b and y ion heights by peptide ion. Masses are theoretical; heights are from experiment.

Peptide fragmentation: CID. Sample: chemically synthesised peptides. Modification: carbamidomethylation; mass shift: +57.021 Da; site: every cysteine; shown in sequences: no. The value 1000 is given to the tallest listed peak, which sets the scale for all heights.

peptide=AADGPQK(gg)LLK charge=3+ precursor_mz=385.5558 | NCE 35
143.081|120 "b2"
147.113|60 "y1"
258.108|30 "b3"
260.197|70 "y2"
308.213|30 "y4²⁺"
315.130|20 "b4"
373.281|70 "y3"
412.183|10 "b5"
420.769|90 "y6²⁺"
448.235|30 "b8²⁺"
449.279|280 "y7²⁺"
504.777|30 "b9²⁺"
506.793|1000 "y8²⁺"
540.241|10 "b6"
542.311|150 "y9²⁺"
615.419|50 "y4"
895.463|10 "b8"

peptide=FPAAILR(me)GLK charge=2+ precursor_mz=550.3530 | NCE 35
245.128|100 "b2"
260.197|10 "y2"
316.166|80 "b3"
317.218|50 "y3"
357.255|130 "y6²⁺"
387.203|100 "b4"
392.247|10 "b7²⁺"
392.774|40 "y7²⁺"
420.758|40 "b8²⁺"
428.292|160 "y8²⁺"
476.819|1000 "y9²⁺"
487.335|60 "y4"
500.287|90 "b5"
600.419|220 "y5"
613.371|30 "b6"
713.503|220 "y6"
783.488|60 "b7"
784.540|220 "y7"
840.509|40 "b8"
855.577|330 "y8"
952.630|30 "y9"
953.593|180 "b9"

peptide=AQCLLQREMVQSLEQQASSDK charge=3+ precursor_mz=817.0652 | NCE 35
262.140|30 "y2"
318.153|10 "y6²⁺"
349.172|140 "y3"
360.134|30 "b3"
382.183|10 "y7²⁺"
436.204|270 "y4"
446.704|20 "y8²⁺"
473.218|20 "b4"
500.256|40 "b8²⁺"
503.246|30 "y9²⁺"
507.241|190 "y5"
546.762|50 "y10²⁺"
565.776|150 "b9²⁺"
586.302|70 "b5"
610.791|140 "y11²⁺"
615.310|200 "b10²⁺"
635.299|190 "y6"
660.326|90 "y12²⁺"
679.339|420 "b11²⁺"
714.360|180 "b6"
722.855|370 "b12²⁺"
725.846|50 "y13²⁺"
763.358|450 "y7"
779.397|470 "b13²⁺"
790.367|110 "y14²⁺"
843.919|440 "b14²⁺"
868.418|80 "y15²⁺"
870.461|40 "b7"
892.401|850 "y8"
907.948|350 "b15²⁺"
932.447|110 "y16²⁺"
971.977|440 "b16²⁺"
988.989|90 "y17²⁺"
999.504|80 "b8"
1005.485|230 "y9"
1007.496|1000 "b17²⁺"
1045.531|110 "y18²⁺"
1051.012|610 "b18²⁺"
1092.517|370 "y10"
1094.528|160 "b19²⁺"
1125.546|240 "y19²⁺"
1130.545|130 "b9"
1152.041|140 "b20²⁺"
1189.576|40 "y20²⁺"
1220.575|140 "y11"
1229.613|210 "b10"
1319.644|50 "y12"
1357.672|60 "b11"
1444.703|10 "b12"
1557.788|20 "b13"
1686.830|20 "b14"

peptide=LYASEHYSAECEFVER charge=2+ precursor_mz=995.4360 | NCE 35
304.162|20 "y2"
348.192|20 "b3"
403.230|50 "y3"
435.224|20 "b4"
550.298|150 "y4"
564.266|20 "b5"
645.277|10 "y10²⁺"
656.269|50 "b11²⁺"
679.341|40 "y5"
701.325|260 "b6"
713.806|300 "y11²⁺"
720.790|30 "b12²⁺"
778.328|40 "y12²⁺"
794.325|40 "b13²⁺"
821.844|290 "y13²⁺"
839.372|260 "y6"
857.362|340 "y14²⁺"
864.389|350 "b7"
908.380|10 "b15²⁺"
938.894|140 "y15²⁺"
951.421|250 "b8"
968.414|230 "y7"
1022.458|80 "b9"
1039.451|310 "y8"
1126.483|1000 "y9"
1151.500|150 "b10"
1289.547|720 "y10"
1311.531|30 "b11"
1426.606|420 "y11"
1440.574|80 "b12"
1555.648|50 "y12"
1587.642|40 "b13"
1642.680|30 "y13"
1686.710|60 "b14"
1713.717|20 "y14"
1815.753|70 "b15"

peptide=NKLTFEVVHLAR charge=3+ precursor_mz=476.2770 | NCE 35
175.119|10 "y1"
243.145|80 "b2"
246.156|40 "y2"
248.653|120 "y4²⁺"
298.187|60 "y5²⁺"
347.722|90 "y6²⁺"
356.229|90 "b3"
359.240|110 "y3"
412.243|30 "y7²⁺"
416.732|20 "b7²⁺"
457.277|30 "b4"
485.777|100 "y8²⁺"
496.299|240 "y4"
534.795|60 "b9²⁺"
536.301|520 "y9²⁺"
591.338|30 "b10²⁺"
592.843|1000 "y10²⁺"
595.367|120 "y5"
656.890|20 "y11²⁺"
694.436|50 "y6"
733.388|50 "b6"
823.478|30 "y7"
832.456|60 "b7"
931.525|20 "b8"
970.547|20 "y8"

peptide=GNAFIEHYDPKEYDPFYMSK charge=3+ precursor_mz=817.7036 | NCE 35
390.177|10 "b4"
528.249|20 "y4"
632.304|10 "b6"
654.302|40 "y10²⁺"
701.325|20 "b12²⁺"
702.829|990 "y11²⁺"
760.342|50 "y12²⁺"
769.363|30 "b7"
772.370|280 "y6"
782.857|30 "b13²⁺"
840.370|140 "b14²⁺"
841.874|30 "y13²⁺"
887.397|30 "y7"
888.897|20 "b15²⁺"
910.403|40 "y14²⁺"
932.426|30 "b8"
962.431|10 "b16²⁺"
974.925|80 "y15²⁺"
1031.467|120 "y16²⁺"
1043.963|40 "b17²⁺"
1047.453|1000 "b9"
1050.460|70 "y8"
1105.001|30 "y17²⁺"
1109.483|30 "b18²⁺"
1140.520|30 "y18²⁺"
1144.506|20 "b10"
1152.999|20 "b19²⁺"
1179.503|100 "y9"
1404.650|10 "y11"

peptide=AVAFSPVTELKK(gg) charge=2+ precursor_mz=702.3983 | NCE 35
242.150|70 "b3"
261.156|90 "y1"
389.251|160 "y2"
464.777|140 "y7²⁺"
476.250|170 "b5"
502.335|110 "y3"
572.324|30 "b11²⁺"
573.303|40 "b6"
581.827|150 "y9²⁺"
617.346|430 "y10²⁺"
631.377|70 "y4"
666.880|40 "y11²⁺"
672.372|70 "b7"
732.425|180 "y5"
773.419|30 "b8"
831.493|40 "y6"
902.462|40 "b9"
928.546|1000 "y7"
1015.578|550 "y8"
1143.641|60 "b11"
1162.647|100 "y9"
1233.684|60 "y10"

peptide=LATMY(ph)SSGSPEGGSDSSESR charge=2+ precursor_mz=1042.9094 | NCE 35
391.194|10 "y3"
478.226|30 "y4"
565.258|100 "y5"
660.246|70 "b5"
680.285|40 "y6"
747.278|20 "b6"
767.317|60 "y7"
824.338|80 "y8"
834.310|50 "b7"
881.360|290 "y9"
891.332|70 "b8"
900.325|50 "y17²⁺"
950.849|180 "y18²⁺"
978.364|220 "b9"
1010.402|120 "y10"
1107.455|1000 "y11"
1194.487|240 "y12"
1204.459|110 "b11"
1251.508|210 "y13"
1261.481|20 "b12"
1318.502|30 "b13"
1338.540|160 "y14"
1405.534|20 "b14"
1425.572|220 "y15"
1520.561|60 "b15"
1607.593|10 "b16"
1668.602|70 "y16"
1823.668|20 "b18"
1910.700|20 "b19"

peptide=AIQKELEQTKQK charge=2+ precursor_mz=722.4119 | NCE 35
275.171|102 "y2"
313.187|237 "b3"
403.266|102 "y3"
441.282|51 "b4"
504.314|305 "y4"
521.282|17 "b9²⁺"
566.322|237 "y9²⁺"
570.325|424 "b5"
585.330|51 "b10²⁺"
630.351|407 "y10²⁺"
632.373|644 "y5"
649.359|525 "b11²⁺"
683.409|390 "b6"
686.893|119 "y11²⁺"
761.415|390 "y6"
812.451|576 "b7"
874.499|763 "y7"
940.510|169 "b8"
1003.542|1000 "y8"
1041.557|169 "b9"
1131.637|508 "y9"
1169.652|559 "b10"
1259.695|85 "y10"
1297.711|17 "b11"

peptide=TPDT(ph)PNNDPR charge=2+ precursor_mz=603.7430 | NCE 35
175.119|30 "y1"
272.172|1000 "y2"
495.149|60 "b4"
504.693|10 "y8²⁺"
553.219|20 "y9²⁺"
712.337|110 "y6"
820.287|30 "b7"
935.314|980 "b8"
1008.378|10 "y8"

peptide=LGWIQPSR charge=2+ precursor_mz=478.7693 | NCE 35
171.113|30 "b2"
175.119|20 "y1"
244.135|50 "y4²⁺"
262.151|60 "y2"
300.677|70 "y5²⁺"
357.192|490 "b3"
359.204|1000 "y3"
393.716|770 "y6²⁺"
422.227|30 "y7²⁺"
470.276|650 "b4"
487.262|790 "y4"
598.335|510 "b5"
600.346|670 "y5"
695.388|210 "b6"
782.420|20 "b7"
786.426|120 "y6"
843.447|130 "y7"

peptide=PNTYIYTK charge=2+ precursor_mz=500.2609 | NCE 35
147.113|30 "y1"
212.103|360 "b2"
248.160|120 "y2"
313.151|180 "b3"
394.713|30 "y6²⁺"
411.224|330 "y3"
451.735|50 "y7²⁺"
476.214|110 "b4"
524.308|220 "y4"
589.298|80 "b5"
687.371|370 "y5"
752.361|60 "b6"
788.419|1000 "y6"
853.409|70 "b7"
902.462|450 "y7"